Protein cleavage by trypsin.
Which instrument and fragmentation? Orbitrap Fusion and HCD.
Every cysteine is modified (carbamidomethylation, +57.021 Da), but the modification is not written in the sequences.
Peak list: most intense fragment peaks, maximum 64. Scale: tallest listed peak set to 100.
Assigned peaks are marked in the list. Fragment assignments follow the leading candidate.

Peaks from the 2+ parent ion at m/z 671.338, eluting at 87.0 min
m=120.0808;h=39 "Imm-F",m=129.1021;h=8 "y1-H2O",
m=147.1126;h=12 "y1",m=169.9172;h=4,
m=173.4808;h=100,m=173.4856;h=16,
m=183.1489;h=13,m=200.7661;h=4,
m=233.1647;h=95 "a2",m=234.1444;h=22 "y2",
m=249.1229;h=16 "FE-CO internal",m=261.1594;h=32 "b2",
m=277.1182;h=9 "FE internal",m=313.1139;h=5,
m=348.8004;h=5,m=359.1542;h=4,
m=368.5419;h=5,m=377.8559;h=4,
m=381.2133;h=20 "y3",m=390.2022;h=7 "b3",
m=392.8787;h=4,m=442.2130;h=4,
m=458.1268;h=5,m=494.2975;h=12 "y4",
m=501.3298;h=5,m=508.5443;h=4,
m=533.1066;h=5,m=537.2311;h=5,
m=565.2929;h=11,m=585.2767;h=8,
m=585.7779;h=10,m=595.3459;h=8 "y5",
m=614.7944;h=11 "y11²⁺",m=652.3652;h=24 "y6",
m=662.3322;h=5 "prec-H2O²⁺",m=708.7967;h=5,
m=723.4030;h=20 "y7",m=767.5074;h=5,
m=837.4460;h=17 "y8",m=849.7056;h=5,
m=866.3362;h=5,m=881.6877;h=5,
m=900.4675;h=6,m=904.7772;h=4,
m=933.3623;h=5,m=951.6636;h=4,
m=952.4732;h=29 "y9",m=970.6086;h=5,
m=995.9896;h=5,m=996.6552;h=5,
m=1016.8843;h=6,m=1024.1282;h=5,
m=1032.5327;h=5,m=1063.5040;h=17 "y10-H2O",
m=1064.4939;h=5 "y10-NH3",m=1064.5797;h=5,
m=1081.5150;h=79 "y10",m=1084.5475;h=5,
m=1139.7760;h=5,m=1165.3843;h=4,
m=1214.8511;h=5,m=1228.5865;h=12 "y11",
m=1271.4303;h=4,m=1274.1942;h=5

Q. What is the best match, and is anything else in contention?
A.
  LFEDNAGTLFSK | 0.99

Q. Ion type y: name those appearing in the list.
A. y1, y2, y3, y4, y5, y6, y7, y8, y9, y10 and y11.

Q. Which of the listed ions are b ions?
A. b2 and b3.